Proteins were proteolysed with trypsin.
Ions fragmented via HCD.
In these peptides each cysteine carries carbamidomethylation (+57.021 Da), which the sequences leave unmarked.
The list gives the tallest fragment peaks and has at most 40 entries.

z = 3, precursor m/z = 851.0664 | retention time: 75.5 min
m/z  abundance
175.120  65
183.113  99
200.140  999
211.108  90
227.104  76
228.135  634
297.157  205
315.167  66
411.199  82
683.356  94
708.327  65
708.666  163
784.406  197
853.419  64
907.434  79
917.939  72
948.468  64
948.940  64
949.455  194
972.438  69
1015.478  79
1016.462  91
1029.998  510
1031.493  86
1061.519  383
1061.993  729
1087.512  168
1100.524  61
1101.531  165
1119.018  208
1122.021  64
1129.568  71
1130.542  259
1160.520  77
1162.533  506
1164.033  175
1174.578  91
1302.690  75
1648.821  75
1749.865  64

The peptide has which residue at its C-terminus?
The residue is arginine (R).

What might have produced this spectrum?
NLSNPEM[Oxidation]TSGSDKINYTYMLTR
Certainty: 99%

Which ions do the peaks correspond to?
  200.14 a2+
  1061.99 y18++
  228.14 b2+
  1030.00 y18-CH4SO++
  1162.53 y20++
  1061.52 y8+
  1130.54 y20-CH4SO++
  1119.02 y19++
  297.16 b3-H2O+
  784.41 y6+
  683.36 y5+
  1016.46 b18++
  211.11 b2-NH3+
  411.20 b4-H2O+
  227.10 int. PE
  1302.69 y10+
  1648.82 y14+
  315.17 b3+
  175.12 y1+
  1749.87 y15+
  948.94 y16++

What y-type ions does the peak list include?
y1, y5, y6, y8, y10, y14, y15, y16, y18, y19 and y20.

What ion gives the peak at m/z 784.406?
Ion y6+ is the peak at m/z 784.406: the last 6 residues (TYMLTR), charge 1+.